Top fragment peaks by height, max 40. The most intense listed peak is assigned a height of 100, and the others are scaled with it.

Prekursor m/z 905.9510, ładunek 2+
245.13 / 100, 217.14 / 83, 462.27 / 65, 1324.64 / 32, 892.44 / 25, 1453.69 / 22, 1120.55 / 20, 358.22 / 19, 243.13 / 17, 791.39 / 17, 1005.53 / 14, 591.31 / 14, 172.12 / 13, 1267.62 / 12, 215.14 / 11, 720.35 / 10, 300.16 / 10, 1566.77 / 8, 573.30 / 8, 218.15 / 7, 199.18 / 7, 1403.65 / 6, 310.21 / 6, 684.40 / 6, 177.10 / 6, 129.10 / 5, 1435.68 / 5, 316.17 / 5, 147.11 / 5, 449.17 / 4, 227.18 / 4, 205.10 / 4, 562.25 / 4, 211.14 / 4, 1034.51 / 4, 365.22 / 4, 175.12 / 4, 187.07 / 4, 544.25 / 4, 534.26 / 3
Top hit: MLIEGFDLTAEEPFAK
Estimated confidence: firm, 99%
PTMs: none; Molecular formula: C83H127N17O26S; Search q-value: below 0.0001; Protein match: DUF2125 domain-containing protein (Pden_4521, A1BAP1); Position in protein: 364-379; Taxon: Paracoccus denitrificans; Neutral mass: 1809.887 Da; Residues whose order the peaks leave open: M1-L2
Matched peaks: 129.10 = y1-H2O; 147.11 = y1; 177.10 = int. GF-CO; 187.07 = int. EG; 199.18 = int. LI-CO; 205.10 = int. GF; 215.14 = int. LT; 217.14 = a2; 218.15 = y2; 227.18 = int. LI; 243.13 = int. IE; 245.13 = b2; 300.16 = int. IEG; 316.17 = int. PFA; 358.22 = b3; 365.22 = y3; 449.17 = int. EGFD; 462.27 = y4; 573.30 = y5-H2O; 591.31 = y5; 720.35 = y6; 791.39 = y7; 892.44 = y8; 1005.53 = y9; 1120.55 = y10; 1267.62 = y11; 1324.64 = y12; 1435.68 = y13-H2O; 1453.69 = y13; 1566.77 = y14

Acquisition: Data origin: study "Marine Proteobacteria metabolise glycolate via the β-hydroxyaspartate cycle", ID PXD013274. Organism: Paracoccus denitrificans PD1222. Sample conditions: strain: PD1222; material: cells; time: mid-exponential phase; extract: SDS lysate, tryptic peptides (SP3). The enzyme used for digestion was trypsin. Mass spectrometer used: Q Exactive.